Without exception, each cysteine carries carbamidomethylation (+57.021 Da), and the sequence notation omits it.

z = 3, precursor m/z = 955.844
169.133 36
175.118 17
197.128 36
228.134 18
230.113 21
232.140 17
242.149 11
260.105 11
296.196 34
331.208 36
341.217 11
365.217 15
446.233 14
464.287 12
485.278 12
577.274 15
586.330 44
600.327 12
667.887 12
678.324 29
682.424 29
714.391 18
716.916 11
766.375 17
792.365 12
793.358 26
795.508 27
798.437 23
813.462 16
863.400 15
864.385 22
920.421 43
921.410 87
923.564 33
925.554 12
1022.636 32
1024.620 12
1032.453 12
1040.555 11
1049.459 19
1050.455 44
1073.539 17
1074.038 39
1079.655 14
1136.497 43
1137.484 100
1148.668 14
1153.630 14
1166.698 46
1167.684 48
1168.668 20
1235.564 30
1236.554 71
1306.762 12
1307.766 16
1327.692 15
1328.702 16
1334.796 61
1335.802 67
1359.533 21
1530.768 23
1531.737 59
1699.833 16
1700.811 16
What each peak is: 175.118 = y1 +R, 232.140 = y2 +G, 331.208 = y3 +V, 446.233 = y4 +D, 577.274 = y5 +M, 678.324 = y6 +T, 793.358 = y7 +N[Deamidated], 864.385 = y8 +A, 921.410 = y9 +G, 1050.455 = y10 +E, 1137.484 = y11 +S, 1236.554 = y12 +V, 1531.737 = y15 +PVV, 766.375 = y15^2, 1699.833 = y17 +PA, 682.424 = b6, 795.508 = b7 +L, 923.564 = b8 +Q, 1022.636 = b9 +V, 1079.655 = b10 +G, 1166.698 = b11 +S, 1334.796 = b13 +PA, 667.887 = b13^2, 1032.453 = y10-H2O, 1148.668 = b11-H2O, 169.133 = int. PV-CO, 197.128 = int. PV, 228.134 = int. QV, 242.149 = int. LQ, 296.196 = int. PVV, 341.217 = int. LQV, 365.217 = int. PAPV, 464.287 = int. PAPVV, 1335.802 = b13 iso1
Match: IIRDAILQVGSPAPVVVSEGAN[Deamidated]TMDVGR [0.90]
Modified residues: deamidation on N22
Chemical formula: C123H209N35O41S
Calculated monoisotopic mass: 2864.5066 Da
Explained intensity: 64%
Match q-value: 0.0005
Neutral mass: 2864.510 Da

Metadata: Biological source: Nicotiana benthamiana. Sample conditions: material: leaf; treatment: vehicle (DMSO). Proteins were digested with trypsin. MS/MS on Q Exactive, fragmentation by HCD.